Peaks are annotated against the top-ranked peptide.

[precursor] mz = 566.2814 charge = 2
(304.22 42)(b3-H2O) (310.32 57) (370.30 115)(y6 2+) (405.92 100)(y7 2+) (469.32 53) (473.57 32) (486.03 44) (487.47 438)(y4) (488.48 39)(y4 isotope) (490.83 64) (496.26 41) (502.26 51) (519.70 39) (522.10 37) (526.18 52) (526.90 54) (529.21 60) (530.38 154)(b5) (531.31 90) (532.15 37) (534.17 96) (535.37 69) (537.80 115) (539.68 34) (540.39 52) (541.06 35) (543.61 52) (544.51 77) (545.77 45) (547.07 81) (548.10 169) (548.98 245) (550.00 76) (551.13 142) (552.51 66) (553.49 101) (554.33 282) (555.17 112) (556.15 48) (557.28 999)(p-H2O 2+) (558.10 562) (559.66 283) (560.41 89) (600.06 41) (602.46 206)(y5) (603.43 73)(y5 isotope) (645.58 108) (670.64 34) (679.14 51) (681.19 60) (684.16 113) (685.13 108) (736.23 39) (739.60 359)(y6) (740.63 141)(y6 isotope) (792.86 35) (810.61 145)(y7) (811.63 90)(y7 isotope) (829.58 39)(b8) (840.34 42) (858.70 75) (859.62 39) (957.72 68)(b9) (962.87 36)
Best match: GTYAHDALQR
Confidence in the match: near certain
Formula: C48H74N16O16 | Calculated mass: 1130.5469 Da | Precursor error: +1.2 ppm | Bonds covered: 6 of 9 | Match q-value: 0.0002 | Neutral mass: 1130.548 Da | Order not fixed by the main ion series: G1-Y3, A7-L8

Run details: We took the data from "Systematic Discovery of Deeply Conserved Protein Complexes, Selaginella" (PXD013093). The specimen is from Selaginella moellendorffii. Cleavage enzyme: trypsin. Spectra were acquired on Orbitrap Fusion Lumos. Fragments were measured at unit resolution, so match them within 0.5 m/z.